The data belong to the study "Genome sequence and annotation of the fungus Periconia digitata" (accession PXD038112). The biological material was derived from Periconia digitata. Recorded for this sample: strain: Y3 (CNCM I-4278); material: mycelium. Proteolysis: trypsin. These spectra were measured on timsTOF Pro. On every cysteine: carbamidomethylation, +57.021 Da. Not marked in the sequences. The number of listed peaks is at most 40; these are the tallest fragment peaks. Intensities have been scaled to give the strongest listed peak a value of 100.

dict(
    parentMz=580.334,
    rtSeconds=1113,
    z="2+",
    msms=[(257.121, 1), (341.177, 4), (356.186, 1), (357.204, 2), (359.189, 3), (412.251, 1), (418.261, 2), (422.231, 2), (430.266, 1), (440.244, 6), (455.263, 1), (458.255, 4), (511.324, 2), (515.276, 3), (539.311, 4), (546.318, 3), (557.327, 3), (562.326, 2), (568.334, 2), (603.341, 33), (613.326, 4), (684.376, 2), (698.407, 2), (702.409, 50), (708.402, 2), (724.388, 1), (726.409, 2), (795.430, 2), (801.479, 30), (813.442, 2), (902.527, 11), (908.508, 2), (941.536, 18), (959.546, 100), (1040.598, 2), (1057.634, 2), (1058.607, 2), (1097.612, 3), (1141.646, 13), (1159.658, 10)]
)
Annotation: 418.26 is y4; 546.32 is y5; 603.34 is y6; 702.41 is y7; 801.48 is y8; 902.53 is y9; 959.55 is y10; 1058.61 is y11; 359.19 is b4; 458.26 is b5; 557.33 is b6; 813.44 is b9; 941.54 is y10-H2O; 1040.60 is y11-H2O; 341.18 is b4-H2O; 440.24 is b5-H2O; 539.31 is b6-H2O; 724.39 is b8-H2O; 795.43 is b9-H2O; 908.51 is b10-H2O; 430.27 is a5; 1159.66 is prec; 257.12 is internal GQA
First choice: TVGTVVGQAISK
Match confidence: 99%
Modifications: none
Elemental formula: C50H90N14O17
Calculated monoisotopic mass: 1158.6608 Da
Matched intensity: 86%
Bond coverage: 9 of 11
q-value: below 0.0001
Species: Periconia digitata
Residues the ladder does not order: I10-K12